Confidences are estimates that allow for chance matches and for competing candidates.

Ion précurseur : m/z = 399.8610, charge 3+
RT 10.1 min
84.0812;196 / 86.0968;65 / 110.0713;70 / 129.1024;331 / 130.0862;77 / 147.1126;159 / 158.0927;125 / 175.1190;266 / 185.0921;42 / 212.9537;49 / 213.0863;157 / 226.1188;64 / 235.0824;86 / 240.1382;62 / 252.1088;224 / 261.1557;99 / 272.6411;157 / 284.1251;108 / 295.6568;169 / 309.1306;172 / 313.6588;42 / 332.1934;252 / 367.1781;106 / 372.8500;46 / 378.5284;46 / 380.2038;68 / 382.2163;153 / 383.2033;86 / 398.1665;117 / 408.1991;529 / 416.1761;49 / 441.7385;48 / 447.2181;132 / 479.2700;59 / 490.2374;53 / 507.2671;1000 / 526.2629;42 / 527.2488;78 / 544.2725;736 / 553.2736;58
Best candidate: NHGVVM[Oxidation]PDANK
Probability correct: 99%
Mods: oxidation on M6
Elemental formula: C49H80N16O17S
Explained intensity: 80%
Bonds covered: 9 of 10
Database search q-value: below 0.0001
From protein: Methylmalonate-semialdehyde/malonate-semialdehyde dehydrogenase [acylating], mitochondrial (ALDH6A1, Q07536)
Location: 290-300
Taxon: Bos taurus
Peaks accounted for:
y1 147.11
y2 261.16
y3 332.19
y4 447.22
y5 544.27
y5^2+ 272.64
b2 252.11
b3 309.13
b4 408.20
b5 507.27
y1-18 129.10
y1-17 130.09
y5-18 526.26
y5-17 527.25
b2-17 235.08
b5-17 490.24
b7-18^2+ 367.18
a4 380.20
a5 479.27
precursor-64^3+ 378.53
PD-28 internal 185.09
PD internal 213.09
PDA internal 284.13
PDAN internal 398.17
imm(K-17) 84.08
imm(H) 110.07

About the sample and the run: The sample material stems from Bos taurus. The sample: strain: German Holstein; material: kidney cortex and medulla; medium: total mixed ration, 15% crude protein. The proteins had been digested by trypsin. Instrument | Q Exactive HF.